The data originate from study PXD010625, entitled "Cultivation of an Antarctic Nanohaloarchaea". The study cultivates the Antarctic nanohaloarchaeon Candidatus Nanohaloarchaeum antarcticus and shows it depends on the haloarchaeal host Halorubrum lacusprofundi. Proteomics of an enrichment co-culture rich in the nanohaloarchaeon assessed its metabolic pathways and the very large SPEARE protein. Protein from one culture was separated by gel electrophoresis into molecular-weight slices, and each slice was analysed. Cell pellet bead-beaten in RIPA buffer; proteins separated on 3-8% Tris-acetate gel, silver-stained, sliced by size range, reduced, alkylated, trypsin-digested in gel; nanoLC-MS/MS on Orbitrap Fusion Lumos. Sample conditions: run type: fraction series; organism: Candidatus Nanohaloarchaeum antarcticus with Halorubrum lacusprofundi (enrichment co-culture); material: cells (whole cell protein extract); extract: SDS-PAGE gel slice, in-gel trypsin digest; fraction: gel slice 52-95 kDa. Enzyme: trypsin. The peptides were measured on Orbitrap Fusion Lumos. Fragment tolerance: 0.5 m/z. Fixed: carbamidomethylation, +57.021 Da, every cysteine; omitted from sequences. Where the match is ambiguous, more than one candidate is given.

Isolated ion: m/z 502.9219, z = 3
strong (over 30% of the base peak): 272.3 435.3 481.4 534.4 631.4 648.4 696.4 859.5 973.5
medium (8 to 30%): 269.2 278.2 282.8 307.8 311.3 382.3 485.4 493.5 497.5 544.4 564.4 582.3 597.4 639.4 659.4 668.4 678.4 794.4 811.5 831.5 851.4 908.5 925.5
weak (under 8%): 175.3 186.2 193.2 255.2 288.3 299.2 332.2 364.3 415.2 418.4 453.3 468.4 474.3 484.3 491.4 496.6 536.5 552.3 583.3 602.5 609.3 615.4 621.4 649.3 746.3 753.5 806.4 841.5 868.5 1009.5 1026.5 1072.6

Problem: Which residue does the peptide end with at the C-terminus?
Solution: Arginine, R.

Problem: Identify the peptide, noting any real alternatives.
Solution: HMIVTGGYNVYPR - 99%

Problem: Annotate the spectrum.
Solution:
b7 696.4
y5 648.4
y3 435.3
y4 534.4
b9 973.5
b8 859.5
b4 481.4
y5-NH3 631.4
y2 272.3
b3 382.3
b6-H2O^2 311.3
y8-NH3 908.5
b5-H2O 564.4
b2 269.2
y8 925.5
y6-NH3 794.4
b5 582.3
y6 811.5
b7-H2O 678.4
b6 639.4
y1 175.3
b3-H2O 364.3
y2-NH3 255.2
b6-H2O 621.4
y3-NH3 418.4
a4 453.3
y7 868.5
b10 1072.6
b5 M+1 583.3
y5 M+1 649.3
y9-NH3 1009.5
b8-H2O 841.5
y9 1026.5

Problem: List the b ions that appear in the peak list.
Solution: b2, b3, b4, b5, b6, b7, b8, b9 and b10.

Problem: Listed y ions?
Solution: y1, y2, y3, y4, y5, y6, y7, y8 and y9.

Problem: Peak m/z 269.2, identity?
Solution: Peak at m/z 269.2, assigned b2: the first 2 residues (HM), charge 1+.